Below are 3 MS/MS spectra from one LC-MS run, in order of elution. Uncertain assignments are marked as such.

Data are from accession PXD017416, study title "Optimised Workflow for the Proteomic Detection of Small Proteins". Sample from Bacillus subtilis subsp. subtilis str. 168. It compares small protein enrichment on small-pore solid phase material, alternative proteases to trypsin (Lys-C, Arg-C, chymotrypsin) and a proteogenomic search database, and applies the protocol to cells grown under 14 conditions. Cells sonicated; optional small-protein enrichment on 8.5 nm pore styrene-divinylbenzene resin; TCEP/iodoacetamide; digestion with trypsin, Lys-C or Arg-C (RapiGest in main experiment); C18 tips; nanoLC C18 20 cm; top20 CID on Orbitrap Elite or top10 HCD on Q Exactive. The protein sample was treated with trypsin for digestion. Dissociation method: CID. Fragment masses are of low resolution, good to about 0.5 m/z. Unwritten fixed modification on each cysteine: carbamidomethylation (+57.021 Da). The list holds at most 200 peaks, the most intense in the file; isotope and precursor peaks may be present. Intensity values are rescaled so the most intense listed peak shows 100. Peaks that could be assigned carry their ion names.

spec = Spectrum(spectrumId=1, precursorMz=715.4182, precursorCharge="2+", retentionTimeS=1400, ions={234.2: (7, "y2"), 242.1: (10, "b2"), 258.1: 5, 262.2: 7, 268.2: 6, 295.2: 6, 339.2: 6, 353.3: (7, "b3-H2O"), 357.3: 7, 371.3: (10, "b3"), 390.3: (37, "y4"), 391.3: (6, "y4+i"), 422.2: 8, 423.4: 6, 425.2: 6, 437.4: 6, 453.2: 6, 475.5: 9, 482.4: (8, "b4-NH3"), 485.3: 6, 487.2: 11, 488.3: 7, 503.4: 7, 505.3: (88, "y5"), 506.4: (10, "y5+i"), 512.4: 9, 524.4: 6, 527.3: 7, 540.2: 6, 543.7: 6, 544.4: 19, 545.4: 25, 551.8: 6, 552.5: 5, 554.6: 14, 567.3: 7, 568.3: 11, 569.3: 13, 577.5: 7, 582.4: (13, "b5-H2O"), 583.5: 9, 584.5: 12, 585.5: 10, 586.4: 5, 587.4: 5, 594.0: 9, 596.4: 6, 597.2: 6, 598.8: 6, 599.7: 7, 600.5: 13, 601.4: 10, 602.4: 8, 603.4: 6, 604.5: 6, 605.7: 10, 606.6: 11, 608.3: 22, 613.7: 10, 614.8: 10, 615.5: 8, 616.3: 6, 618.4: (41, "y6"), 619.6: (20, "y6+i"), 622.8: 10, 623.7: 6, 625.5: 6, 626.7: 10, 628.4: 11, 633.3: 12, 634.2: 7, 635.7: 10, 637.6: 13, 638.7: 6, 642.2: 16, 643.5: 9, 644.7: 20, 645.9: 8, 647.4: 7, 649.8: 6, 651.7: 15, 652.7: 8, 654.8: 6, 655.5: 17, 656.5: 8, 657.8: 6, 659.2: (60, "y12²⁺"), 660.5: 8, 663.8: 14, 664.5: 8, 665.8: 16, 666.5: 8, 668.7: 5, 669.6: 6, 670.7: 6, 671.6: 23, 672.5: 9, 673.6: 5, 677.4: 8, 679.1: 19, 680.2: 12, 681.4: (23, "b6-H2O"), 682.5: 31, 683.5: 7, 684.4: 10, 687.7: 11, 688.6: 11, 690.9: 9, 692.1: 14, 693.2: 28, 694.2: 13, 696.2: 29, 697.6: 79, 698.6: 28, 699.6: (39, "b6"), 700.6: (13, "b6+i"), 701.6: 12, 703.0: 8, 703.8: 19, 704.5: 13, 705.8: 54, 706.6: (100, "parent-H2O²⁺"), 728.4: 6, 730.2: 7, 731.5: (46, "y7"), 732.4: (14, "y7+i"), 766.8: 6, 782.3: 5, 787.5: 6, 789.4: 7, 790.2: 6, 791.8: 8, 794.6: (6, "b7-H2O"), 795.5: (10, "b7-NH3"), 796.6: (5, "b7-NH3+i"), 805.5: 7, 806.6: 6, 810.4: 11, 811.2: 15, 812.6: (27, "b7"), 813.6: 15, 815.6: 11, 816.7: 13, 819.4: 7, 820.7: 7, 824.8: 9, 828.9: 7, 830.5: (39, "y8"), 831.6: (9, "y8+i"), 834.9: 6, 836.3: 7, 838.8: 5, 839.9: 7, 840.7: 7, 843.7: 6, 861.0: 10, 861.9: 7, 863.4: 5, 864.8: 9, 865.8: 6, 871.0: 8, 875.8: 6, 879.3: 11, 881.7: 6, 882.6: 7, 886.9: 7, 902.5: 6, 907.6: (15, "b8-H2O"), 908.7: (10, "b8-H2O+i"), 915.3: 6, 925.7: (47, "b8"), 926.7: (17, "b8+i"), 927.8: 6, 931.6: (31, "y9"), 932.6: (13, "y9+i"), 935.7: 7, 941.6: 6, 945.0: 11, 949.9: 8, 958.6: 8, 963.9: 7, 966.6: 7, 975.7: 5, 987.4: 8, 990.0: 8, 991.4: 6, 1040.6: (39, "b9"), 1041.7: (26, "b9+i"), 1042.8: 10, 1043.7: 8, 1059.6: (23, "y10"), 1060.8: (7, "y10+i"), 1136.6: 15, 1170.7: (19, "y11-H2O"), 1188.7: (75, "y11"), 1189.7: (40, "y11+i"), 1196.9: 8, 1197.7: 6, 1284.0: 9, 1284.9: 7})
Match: LKEQTVIIN[Deamidated]GVSK 99%

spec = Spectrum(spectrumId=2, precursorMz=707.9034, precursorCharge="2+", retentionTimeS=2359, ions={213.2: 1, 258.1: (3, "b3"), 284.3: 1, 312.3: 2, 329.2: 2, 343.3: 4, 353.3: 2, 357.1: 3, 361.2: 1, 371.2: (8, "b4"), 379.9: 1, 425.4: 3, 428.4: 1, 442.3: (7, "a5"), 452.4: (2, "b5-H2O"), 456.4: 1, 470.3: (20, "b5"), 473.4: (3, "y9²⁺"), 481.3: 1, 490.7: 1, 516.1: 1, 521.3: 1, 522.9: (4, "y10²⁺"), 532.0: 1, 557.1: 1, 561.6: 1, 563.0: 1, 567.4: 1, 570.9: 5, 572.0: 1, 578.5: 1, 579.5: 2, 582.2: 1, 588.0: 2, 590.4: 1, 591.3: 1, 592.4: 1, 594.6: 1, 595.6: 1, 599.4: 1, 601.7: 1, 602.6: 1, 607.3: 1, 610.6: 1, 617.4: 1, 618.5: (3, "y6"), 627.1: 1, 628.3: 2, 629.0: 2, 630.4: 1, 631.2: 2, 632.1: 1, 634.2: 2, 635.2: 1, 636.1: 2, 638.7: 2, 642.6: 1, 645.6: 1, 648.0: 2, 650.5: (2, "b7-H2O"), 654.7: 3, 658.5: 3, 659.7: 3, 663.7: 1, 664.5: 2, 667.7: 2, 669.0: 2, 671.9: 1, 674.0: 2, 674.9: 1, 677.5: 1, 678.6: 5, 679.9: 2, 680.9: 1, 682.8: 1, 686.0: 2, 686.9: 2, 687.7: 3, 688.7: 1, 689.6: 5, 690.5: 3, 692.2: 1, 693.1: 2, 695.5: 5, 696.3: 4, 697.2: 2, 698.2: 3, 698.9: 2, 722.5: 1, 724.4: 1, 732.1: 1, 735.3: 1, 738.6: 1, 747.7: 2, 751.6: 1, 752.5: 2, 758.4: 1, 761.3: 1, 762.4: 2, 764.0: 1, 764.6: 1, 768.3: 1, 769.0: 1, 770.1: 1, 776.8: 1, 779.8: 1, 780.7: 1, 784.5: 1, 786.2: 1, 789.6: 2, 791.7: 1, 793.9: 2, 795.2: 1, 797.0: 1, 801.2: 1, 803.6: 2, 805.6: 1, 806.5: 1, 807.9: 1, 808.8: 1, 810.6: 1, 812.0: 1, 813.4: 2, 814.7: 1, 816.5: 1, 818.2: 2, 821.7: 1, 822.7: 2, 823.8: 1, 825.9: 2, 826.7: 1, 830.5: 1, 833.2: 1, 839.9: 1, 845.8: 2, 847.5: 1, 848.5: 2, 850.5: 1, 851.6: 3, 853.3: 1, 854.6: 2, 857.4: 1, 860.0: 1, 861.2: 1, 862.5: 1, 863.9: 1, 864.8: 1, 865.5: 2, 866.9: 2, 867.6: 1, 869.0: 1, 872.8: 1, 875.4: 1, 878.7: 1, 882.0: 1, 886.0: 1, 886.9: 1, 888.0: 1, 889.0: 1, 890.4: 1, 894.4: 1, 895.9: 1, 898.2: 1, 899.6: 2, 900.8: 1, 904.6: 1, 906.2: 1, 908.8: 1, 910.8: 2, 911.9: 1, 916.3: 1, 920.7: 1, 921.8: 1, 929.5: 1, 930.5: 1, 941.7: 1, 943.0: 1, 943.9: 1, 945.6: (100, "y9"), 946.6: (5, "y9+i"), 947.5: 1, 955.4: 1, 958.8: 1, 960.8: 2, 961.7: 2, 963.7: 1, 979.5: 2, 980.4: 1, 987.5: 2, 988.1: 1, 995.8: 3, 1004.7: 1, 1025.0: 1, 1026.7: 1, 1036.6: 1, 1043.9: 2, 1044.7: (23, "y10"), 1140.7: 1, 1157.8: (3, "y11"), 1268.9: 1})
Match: SGLIVPTEGSITIK 99%

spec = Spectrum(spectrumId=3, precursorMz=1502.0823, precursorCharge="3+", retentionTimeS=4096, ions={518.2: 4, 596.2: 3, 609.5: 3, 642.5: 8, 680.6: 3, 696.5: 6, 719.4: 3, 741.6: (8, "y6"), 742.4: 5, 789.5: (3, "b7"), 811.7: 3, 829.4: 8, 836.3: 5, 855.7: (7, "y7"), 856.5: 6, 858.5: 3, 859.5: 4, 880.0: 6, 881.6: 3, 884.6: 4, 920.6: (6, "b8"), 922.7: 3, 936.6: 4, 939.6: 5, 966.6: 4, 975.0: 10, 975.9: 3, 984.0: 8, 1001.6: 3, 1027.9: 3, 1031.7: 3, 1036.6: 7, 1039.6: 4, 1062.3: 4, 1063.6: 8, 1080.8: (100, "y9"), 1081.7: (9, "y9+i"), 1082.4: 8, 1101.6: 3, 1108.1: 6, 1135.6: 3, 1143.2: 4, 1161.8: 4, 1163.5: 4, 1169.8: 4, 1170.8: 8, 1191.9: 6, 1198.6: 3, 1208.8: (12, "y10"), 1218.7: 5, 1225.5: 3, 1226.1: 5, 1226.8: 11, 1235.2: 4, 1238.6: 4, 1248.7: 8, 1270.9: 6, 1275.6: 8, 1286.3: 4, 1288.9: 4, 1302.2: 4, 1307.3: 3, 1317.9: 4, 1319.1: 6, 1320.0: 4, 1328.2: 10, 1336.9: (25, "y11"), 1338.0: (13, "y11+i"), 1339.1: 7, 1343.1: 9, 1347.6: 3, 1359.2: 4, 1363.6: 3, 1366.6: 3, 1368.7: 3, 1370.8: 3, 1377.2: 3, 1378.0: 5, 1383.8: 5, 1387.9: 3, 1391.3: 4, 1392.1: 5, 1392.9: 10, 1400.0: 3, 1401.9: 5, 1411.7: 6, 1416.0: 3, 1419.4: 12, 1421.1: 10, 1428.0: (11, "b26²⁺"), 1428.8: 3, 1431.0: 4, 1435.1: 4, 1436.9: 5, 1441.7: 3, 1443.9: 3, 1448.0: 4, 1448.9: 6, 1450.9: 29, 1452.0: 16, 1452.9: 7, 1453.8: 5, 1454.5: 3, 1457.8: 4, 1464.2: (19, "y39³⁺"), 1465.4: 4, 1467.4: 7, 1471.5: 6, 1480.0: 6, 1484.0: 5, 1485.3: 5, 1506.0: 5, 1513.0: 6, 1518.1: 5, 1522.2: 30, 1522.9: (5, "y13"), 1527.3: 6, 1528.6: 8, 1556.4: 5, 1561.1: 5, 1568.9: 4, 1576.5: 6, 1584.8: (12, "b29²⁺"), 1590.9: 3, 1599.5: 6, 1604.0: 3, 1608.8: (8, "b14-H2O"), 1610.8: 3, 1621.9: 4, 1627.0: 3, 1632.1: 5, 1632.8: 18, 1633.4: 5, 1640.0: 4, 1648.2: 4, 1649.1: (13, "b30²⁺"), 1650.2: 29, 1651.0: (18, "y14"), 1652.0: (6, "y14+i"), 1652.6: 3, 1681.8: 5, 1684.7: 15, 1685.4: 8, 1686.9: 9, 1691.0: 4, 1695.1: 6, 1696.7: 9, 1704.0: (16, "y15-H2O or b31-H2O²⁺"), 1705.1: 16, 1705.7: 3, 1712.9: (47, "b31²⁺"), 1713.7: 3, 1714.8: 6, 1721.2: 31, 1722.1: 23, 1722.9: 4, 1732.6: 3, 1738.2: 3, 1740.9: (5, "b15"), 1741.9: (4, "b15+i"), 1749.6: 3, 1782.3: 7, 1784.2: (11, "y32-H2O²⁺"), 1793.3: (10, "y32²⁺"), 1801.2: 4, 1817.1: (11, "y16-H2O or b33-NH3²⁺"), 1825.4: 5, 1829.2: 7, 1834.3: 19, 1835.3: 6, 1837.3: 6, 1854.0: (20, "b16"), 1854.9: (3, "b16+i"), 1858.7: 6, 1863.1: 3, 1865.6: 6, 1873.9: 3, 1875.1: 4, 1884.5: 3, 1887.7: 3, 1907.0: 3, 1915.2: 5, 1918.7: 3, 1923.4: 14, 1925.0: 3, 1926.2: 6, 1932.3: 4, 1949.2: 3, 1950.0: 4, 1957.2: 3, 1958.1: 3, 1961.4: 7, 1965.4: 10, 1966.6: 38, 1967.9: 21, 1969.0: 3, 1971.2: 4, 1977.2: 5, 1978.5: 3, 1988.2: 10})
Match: DVDMAKEMSEFTKNNILSQASQAMLAQAN[Deamidated]QQPQNVLQLLR 30%; else DVDMAKEMSEFTKNNILSQASQAMLAQ[Deamidated]ANQQPQNVLQLLR 15%; else DVDMAKEMSEFTKNNILSQ[Deamidated]ASQAMLAQANQQPQNVLQLLR 15%; else DVDMAKEMSEFTKNNILSQASQ[Deamidated]AMLAQANQQPQNVLQLLR 10%
The peaks do not settle the modification site.